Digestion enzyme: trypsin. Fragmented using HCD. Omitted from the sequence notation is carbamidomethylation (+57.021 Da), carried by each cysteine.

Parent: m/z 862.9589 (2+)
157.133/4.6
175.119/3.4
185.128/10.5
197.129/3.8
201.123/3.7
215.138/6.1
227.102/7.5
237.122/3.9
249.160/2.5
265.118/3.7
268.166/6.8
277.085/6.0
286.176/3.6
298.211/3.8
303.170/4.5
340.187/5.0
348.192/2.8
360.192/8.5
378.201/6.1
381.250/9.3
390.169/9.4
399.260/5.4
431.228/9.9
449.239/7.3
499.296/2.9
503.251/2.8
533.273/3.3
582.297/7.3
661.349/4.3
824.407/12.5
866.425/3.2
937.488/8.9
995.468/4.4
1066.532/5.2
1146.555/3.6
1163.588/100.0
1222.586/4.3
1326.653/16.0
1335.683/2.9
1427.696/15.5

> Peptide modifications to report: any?
None.

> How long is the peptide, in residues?
14 residues long.

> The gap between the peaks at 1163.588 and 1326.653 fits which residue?
The separation is 163.065, consistent with tyrosine (Y) at residue mass 163.063.

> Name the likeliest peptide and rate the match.
LAITYPEIYQMQVR - almost certain, 99%

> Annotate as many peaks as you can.
ion	m/z
a2	157.133
y1	175.119
b2	185.128
internal IT-H2O	197.129
internal IT	215.138
internal PE	227.102
internal TY-CO	237.122
internal TY	265.118
internal AIT-H2O	268.166
internal AIT	286.176
b3	298.211
internal PEI	340.187
internal ITY-H2O	360.192
internal ITY	378.201
b4-H2O	381.250
internal YPE	390.169
b4	399.260
internal AITY	449.239
internal YPEI	503.251
y9++	582.297
y5	661.349
y6	824.407
y7	937.488
y8	1066.532
y9-NH3	1146.555
y9	1163.588
y10	1326.653
y11	1427.696

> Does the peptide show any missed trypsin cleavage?
No.

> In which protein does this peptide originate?
Pyruvate, phosphate dikinase (B9G79_12955, A0A1Z3NAB0, Bdellovibrio bacteriovorus), residues 696 to 709.

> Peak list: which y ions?
y1, y5, y6, y7, y8, y9, y10 and y11.